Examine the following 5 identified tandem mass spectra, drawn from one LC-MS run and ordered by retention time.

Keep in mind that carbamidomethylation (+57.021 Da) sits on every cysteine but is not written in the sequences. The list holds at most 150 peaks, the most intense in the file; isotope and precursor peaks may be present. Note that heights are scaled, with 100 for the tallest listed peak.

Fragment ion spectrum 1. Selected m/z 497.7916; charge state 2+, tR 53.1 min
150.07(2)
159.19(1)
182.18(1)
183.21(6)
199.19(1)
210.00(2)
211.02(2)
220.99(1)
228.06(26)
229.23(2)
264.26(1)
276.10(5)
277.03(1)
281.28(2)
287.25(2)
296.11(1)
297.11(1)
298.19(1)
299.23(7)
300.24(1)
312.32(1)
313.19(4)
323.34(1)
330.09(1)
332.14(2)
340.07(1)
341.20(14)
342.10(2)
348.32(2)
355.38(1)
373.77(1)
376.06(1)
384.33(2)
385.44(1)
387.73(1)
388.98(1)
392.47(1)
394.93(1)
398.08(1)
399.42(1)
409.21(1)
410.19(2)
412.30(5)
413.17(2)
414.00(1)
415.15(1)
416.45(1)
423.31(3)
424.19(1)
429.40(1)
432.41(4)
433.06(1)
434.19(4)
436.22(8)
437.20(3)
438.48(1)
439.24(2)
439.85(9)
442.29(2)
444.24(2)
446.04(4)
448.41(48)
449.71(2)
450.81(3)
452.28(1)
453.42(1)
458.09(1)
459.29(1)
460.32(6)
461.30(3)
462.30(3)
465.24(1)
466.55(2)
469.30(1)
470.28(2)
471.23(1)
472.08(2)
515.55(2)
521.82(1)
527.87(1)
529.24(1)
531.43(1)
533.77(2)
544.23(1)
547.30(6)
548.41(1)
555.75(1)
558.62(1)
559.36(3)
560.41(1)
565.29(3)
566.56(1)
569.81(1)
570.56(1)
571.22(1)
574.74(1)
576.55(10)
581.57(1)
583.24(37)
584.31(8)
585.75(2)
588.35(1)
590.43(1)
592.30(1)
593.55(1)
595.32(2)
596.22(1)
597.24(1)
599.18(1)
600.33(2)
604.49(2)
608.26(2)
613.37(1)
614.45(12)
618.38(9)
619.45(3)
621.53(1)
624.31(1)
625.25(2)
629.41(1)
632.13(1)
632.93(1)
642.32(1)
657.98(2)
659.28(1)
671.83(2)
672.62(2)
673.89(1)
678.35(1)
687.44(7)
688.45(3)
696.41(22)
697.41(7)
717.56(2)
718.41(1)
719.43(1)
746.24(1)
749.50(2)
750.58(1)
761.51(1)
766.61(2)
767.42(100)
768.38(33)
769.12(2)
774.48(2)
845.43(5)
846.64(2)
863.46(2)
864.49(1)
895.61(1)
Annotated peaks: 150.07 is y1, 436.22 is y4, 583.24 is y5, 696.41 is y6, 767.42 is y7, 448.41 is y8++, 228.06 is b2, 299.23 is b3, 412.30 is b4, 559.36 is b5, 687.44 is b6, 845.43 is b8, 565.29 is y5-H2O, 749.50 is y7-H2O, 437.20 is y4 13C, 560.41 is b5 13C, 584.31 is y5 13C, 688.45 is b6 13C, 697.41 is y6 13C, 750.58 is y7-H2O 13C, 768.38 is y7 13C
Sequences that fit: {"VKAIFKSAM": "99%"}

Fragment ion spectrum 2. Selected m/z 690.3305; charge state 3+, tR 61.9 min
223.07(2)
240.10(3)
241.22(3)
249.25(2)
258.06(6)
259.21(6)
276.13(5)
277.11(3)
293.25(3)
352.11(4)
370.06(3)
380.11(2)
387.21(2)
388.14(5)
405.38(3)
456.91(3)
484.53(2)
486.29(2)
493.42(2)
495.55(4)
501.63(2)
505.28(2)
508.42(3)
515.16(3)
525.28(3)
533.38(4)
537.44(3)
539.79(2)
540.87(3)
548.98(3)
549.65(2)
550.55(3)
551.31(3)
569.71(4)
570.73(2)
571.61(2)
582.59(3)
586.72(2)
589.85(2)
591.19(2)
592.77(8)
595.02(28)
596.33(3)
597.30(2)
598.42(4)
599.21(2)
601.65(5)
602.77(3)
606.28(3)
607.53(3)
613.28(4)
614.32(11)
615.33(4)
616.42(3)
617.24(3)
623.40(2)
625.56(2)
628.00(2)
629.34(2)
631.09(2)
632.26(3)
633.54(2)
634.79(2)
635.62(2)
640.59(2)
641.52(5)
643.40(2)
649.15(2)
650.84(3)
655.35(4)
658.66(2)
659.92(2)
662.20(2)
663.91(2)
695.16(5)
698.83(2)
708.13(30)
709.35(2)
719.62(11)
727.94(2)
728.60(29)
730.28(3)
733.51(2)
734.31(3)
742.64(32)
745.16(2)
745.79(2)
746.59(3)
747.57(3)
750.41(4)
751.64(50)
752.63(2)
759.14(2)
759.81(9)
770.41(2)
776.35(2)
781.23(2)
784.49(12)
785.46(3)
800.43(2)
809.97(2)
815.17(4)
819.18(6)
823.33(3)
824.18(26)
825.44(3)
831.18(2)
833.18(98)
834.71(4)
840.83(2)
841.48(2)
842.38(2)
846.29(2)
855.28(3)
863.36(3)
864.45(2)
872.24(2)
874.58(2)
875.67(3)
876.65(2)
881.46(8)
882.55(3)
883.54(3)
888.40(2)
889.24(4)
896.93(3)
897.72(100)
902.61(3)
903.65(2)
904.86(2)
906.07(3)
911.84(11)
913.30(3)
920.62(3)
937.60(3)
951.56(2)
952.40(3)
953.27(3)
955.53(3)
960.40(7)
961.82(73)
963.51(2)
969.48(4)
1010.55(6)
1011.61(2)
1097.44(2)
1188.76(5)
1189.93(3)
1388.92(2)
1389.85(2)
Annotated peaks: 655.35 is y5, 881.46 is y7, 759.81 is b7, 1188.76 is b11, 595.02 is b11++, 708.13 is b13++, 751.64 is b14++, 961.82 is b17++, 742.64 is b14-H2O++ or b7-NH3, 784.49 is y6 or y14++, 824.18 is b15-H2O++ or y15-H2O++, 833.18 is y15++ or b15++, 882.55 is y7 13C, 1189.93 is b11 13C
Sequences that fit: {"IYKPISGRASDPESYEQE": "99%"}

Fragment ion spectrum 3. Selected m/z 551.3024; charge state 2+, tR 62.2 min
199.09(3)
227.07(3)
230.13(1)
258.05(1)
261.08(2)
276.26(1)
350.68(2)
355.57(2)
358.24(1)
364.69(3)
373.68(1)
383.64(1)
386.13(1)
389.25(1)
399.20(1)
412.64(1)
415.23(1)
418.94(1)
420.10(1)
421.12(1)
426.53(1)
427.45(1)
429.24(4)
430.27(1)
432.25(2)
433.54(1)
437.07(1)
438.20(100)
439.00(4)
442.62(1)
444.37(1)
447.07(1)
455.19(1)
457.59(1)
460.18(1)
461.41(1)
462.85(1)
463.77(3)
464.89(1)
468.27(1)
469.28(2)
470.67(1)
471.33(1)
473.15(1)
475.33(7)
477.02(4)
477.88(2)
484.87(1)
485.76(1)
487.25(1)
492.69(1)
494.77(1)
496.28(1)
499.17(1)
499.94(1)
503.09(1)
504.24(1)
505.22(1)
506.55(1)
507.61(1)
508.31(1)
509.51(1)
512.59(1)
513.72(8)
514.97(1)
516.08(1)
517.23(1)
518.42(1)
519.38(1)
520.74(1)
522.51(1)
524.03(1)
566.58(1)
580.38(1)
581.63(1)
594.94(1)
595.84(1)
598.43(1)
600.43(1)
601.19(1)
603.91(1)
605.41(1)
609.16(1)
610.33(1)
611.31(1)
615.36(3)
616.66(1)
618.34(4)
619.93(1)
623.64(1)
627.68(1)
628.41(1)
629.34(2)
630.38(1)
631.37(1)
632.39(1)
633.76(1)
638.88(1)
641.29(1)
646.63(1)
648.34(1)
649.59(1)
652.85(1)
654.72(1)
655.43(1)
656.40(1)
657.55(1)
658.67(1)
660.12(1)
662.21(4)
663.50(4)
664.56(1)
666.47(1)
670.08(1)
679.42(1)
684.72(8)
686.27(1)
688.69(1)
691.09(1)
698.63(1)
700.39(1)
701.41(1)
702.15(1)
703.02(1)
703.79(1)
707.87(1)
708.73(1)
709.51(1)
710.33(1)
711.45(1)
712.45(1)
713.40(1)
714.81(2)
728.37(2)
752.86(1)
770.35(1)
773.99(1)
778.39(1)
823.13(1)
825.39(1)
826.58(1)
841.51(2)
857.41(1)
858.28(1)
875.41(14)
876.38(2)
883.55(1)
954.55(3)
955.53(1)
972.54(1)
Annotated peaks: 618.34 is y5, 875.41 is y7, 438.20 is y7++, 227.07 is b2, 841.51 is b7, 954.55 is b8, 429.24 is y7-H2O++, 199.09 is a2, 876.38 is y7 13C, 955.53 is b8 13C
Sequences that fit: {"LLPCTQKIE": "99%"}

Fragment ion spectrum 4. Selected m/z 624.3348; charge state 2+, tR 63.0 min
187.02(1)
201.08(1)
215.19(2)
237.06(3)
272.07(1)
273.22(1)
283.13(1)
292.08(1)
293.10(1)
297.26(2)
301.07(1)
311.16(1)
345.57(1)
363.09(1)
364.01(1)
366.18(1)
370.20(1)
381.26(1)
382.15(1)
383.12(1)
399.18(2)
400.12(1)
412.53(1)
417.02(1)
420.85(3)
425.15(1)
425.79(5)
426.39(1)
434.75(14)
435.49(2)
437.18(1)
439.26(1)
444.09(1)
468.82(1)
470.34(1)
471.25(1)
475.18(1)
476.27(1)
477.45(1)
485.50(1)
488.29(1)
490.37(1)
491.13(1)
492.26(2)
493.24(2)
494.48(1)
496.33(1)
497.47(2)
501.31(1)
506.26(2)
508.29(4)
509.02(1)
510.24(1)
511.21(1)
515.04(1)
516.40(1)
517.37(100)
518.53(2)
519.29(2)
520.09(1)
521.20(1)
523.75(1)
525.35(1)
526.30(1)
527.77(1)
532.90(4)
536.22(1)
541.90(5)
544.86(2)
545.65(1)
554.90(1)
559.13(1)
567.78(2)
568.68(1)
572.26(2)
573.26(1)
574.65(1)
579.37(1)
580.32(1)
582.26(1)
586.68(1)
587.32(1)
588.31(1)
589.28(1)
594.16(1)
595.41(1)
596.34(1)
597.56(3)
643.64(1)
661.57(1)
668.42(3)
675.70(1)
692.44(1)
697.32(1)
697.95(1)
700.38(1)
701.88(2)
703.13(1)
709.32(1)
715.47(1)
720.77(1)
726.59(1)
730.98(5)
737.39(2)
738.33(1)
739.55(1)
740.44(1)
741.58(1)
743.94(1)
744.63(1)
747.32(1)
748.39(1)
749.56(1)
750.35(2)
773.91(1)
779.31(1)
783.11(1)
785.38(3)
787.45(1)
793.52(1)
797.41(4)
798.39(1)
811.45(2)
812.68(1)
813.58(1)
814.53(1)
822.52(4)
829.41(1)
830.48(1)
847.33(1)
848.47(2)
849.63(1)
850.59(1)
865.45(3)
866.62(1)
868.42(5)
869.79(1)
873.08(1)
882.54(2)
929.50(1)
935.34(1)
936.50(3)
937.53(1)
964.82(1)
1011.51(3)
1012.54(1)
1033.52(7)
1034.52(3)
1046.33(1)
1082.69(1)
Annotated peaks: 237.06 is y2, 508.29 is y5, 737.39 is y7, 936.50 is y9, 1033.52 is y10, 517.37 is y10++, 567.78 is y11++, 1011.51 is b10, 541.90 is b11++, 738.33 is y7 13C, 937.53 is y9 13C, 1012.54 is b10 13C, 1034.52 is y10 13C
Sequences that fit: {"LTPAQKTAAEAF": "99%"}

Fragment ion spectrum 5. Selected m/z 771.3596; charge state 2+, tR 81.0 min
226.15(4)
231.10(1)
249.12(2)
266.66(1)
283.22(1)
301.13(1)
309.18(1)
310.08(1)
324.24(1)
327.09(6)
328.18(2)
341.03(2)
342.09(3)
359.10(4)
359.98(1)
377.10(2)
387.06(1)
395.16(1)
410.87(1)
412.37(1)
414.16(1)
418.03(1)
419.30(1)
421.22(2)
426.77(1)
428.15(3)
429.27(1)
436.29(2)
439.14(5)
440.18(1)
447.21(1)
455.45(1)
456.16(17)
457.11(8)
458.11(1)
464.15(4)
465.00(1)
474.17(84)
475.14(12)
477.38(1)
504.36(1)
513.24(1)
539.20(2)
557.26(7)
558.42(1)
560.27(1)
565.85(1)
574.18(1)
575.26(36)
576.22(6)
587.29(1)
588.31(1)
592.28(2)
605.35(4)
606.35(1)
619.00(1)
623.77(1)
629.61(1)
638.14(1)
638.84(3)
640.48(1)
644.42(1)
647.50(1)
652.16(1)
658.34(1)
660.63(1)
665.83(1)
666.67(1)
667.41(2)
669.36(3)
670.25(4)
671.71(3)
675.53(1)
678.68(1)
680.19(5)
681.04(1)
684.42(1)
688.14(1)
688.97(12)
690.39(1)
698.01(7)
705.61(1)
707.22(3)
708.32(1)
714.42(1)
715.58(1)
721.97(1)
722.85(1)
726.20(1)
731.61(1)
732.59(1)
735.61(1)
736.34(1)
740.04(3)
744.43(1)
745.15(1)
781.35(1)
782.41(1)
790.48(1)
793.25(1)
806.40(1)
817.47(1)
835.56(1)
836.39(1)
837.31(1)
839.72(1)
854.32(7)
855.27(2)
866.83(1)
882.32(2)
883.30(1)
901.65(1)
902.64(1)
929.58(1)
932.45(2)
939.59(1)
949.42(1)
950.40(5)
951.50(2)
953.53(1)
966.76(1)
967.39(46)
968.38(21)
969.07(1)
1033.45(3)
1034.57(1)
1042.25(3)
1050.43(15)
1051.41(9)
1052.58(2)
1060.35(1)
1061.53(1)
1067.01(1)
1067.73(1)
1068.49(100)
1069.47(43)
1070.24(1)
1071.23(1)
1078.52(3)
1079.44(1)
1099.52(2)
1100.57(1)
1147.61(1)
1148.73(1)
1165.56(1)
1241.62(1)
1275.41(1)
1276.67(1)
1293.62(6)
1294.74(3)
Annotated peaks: 474.17 is y4, 575.26 is y5, 1078.52 is y9, 464.15 is b4, 707.22 is b6, 854.32 is b7, 967.39 is b8, 1068.49 is b9, 1293.62 is b11, 359.10 is y3-H2O, 456.16 is y4-H2O, 557.26 is y5-H2O, 670.25 is y6-H2O, 669.36 is y11-H2O++, 1050.43 is b9-H2O, 688.97 is b12-H2O++, 436.29 is a4, 359.98 is y3-H2O 13C, 465.00 is b4 13C, 475.14 is y4 13C, 558.42 is y5-H2O 13C, 576.22 is y5 13C, 708.32 is b6 13C, 855.27 is b7 13C, 968.38 is b8 13C, 1069.47 is b9 13C, 1079.44 is y9 13C, 1294.74 is b11 13C
Sequences that fit: {"GENYKDFLTPQTE": "99%"}

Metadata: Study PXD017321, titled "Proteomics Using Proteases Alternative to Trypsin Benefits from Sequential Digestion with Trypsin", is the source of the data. This sample is of Schizosaccharomyces pombe OY26 origin. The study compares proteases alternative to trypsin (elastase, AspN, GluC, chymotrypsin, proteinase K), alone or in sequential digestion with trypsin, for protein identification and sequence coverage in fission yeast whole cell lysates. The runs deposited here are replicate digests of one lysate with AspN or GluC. The sample: strain: oy26; material: whole cell lysate; extract: in-gel digest with GluC. Digested with Glu-C. Run on LTQ Orbitrap Elite, fragmented with CID. Fragment tolerance: 0.5 m/z.